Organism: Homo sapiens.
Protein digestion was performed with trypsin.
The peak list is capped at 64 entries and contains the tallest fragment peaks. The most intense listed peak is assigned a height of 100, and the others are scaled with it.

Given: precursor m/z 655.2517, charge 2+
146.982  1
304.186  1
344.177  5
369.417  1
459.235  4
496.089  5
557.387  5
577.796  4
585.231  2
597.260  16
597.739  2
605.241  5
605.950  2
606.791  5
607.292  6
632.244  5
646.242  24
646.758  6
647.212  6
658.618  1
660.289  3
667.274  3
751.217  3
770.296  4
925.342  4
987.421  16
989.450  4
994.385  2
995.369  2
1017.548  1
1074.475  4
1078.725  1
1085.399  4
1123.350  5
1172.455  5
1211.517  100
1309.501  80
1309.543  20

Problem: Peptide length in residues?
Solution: Residues: 11.

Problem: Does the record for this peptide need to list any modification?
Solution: Yes (phosphorylation on S9).

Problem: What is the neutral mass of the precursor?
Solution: 1308.489 Da, calculated as (m/z − 1.00728) × 2.

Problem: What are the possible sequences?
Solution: HSPTEDEES(+79.97)AK
ID confidence: confident, 99%

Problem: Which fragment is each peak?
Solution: [(1309.501, "precursor"), (646.242, "precursor-18(2+)"), (987.421, "y9-98"), (1172.455, "y10"), (925.342, "b8"), (1074.475, "y10-98"), (1085.399, "y9"), (660.289, "y6-98"), (667.274, "b6"), (994.385, "b9-98")]

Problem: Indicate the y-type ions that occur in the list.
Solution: y9 and y10.

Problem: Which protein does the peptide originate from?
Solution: Microtubule-associated protein 1B (MAP1B, P46821), residues 969 to 979.

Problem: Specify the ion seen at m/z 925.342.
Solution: mz=925.342; ion=b8; description=the first 8 residues (HSPTEDEE), charge 1+

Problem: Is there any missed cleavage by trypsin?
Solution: The peptide contains none.